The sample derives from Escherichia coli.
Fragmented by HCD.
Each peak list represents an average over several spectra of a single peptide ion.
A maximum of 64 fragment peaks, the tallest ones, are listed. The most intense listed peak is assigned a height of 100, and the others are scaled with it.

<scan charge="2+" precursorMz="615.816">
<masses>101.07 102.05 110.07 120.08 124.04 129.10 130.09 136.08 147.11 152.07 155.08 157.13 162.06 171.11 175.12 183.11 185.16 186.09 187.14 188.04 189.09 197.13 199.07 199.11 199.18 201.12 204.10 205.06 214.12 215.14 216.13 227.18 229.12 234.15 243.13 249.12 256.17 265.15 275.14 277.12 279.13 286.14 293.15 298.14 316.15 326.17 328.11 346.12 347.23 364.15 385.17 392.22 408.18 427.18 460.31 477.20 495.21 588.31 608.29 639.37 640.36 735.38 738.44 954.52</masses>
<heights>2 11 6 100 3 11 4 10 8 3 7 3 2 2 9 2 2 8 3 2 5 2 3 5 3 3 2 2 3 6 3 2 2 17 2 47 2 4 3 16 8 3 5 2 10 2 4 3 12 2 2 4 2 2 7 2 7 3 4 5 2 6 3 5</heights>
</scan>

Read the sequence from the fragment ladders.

A precursor at m/z 615.816 with charge 2+ means a neutral mass of 1229.617 Da.

y series read C-terminus first; origin at water plus a proton (19.018):
y1 147.11: +128.09 = K
y2 234.15: +87.04 = S
y3 347.23: +113.08 = L/I
y4 460.31: +113.08 = L/I
y5 639.37: +179.06 = Y(+15.99)
y6 738.44: +99.07 = V
y8 954.52: +216.08 = a gap consistent with C + L/I, or D + T, or E + S
MH+ minus the last y ion: 276.10 = a gap consistent with E + F

From a start of one proton (1.007), the b ions read from the N-terminal end:
b2 277.12: +276.11 = a gap consistent with E + F
b3 364.15: +87.03 = S

Between the cleavages of b 364.15 and y 738.44, by the precursor mass: 129.04 = E

Reading, N- to C-terminus: <gap 276.11>SEVY[Oxidation]LLSK (unresolved stretches are given as masses). L is written for L/I.

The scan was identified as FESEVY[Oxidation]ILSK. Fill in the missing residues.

FE accounts for the 276.11 gap (calc. 276.111).
Whole peptide: calculated 1229.618 Da, measured 1229.617.

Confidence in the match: almost certain, 99%
Fragment annotation: E immonium at 102.05, F immonium at 120.08, y1-H2O at 129.10, y1-NH3 at 130.09, Y immonium at 136.08, y1 at 147.11, internal LS-H2O at 183.11, internal IL-CO at 199.18, internal LS at 201.12, y2-H2O at 216.13, internal IL at 227.18, internal EV at 229.12, y2 at 234.15, a2 at 249.12, internal Y[Oxidation]I-CO at 265.15, b2 at 277.12, internal VY[Oxidation] at 279.13, internal Y[Oxidation]I at 293.15, internal SEV-H2O at 298.14, internal SEV at 316.15, internal ESE-H2O at 328.11, internal ESE at 346.12, y3 at 347.23, b3 at 364.15, internal VY[Oxidation]I at 392.22, internal EVY[Oxidation] at 408.18, y4 at 460.31, internal SEVY[Oxidation] at 495.21, y5 at 639.37, y6 at 738.44, y8 at 954.52